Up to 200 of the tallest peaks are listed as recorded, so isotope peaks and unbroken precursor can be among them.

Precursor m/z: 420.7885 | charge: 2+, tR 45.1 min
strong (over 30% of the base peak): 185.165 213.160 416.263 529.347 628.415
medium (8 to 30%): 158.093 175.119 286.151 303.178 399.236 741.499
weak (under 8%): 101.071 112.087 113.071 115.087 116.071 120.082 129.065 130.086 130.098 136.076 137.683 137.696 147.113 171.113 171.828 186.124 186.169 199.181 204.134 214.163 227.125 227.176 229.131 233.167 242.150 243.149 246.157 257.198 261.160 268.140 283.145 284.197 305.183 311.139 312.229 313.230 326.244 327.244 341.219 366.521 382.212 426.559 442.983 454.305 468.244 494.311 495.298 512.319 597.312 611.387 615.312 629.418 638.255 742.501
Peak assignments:
175.119  y1
246.157  y2
303.178  y3
416.263  y4
529.347  y5
628.415  y6
741.499  y7
213.160  b2
312.229  b3
158.093  y1-NH3
229.131  y2-NH3
286.151  y3-NH3
399.236  y4-NH3
512.319  y5-NH3
611.387  y6-NH3
185.165  a2
101.071  int GA-CO
129.065  int GA
171.113  int LG
199.181  int IL-CO
227.176  int IL
242.150  int LGA
284.197  int ILG
326.244  int IVI
112.087  imm. R-NH3
186.169  a2 M+1
214.163  b2 M+1
313.230  b3 M+1
327.244  int IVI M+1
629.418  y6 M+1
742.501  y7 M+1
Peptide: VIVILGAR [99%]
Formula: C39H73N11O9 | Theoretical neutral mass: 839.5593 Da | Precursor mass error: +3.8 ppm | Explained intensity: 92% | Cleavages seen: 7 of 7 | Neutral mass: 839.562 Da | Order taken from the database: none

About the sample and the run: The sample: material: cell pellet. Protein cleavage by trypsin. Which instrument? Q Exactive.